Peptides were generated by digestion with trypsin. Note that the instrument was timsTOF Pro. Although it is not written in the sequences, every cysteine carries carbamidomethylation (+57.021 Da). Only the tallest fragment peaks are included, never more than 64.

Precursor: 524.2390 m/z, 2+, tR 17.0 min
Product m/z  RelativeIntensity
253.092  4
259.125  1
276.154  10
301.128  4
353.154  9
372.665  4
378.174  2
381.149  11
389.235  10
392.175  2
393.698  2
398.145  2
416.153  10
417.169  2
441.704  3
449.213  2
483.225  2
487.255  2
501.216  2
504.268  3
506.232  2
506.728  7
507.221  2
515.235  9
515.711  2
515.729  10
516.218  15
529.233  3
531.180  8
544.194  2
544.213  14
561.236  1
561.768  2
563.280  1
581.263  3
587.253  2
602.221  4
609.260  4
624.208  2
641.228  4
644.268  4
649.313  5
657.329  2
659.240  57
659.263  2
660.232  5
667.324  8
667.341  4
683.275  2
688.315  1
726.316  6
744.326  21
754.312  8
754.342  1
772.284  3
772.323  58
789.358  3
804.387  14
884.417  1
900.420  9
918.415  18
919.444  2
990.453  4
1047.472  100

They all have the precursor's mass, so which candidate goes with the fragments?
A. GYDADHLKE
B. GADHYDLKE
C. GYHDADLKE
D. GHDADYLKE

Selected: B, GADHYDLKE. Series b and y, matched ions: 6 for A, 11 for B, 8 for C and 8 for D.

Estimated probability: 99%
Labelled peaks:
253.092,int. DH
259.125,y2-NH3+
276.154,y2+
301.128,int. HY
353.154,a4+
381.149,b4+
389.235,y3+
393.698,y6-H2O++
416.153,int. DHY
441.704,b8-H2O++
504.268,y4+
515.235,parent-H2O++
515.729,parent-NH3++
516.218,a5+
531.180,int. DHYD
544.213,b5+
641.228,b6-H2O+
649.313,y5-H2O+
659.240,b6+
667.324,y5+
744.326,a7+
754.312,b7-H2O+
772.323,b7+
804.387,y6+
900.420,b8+
990.453,y8+
1047.472,parent+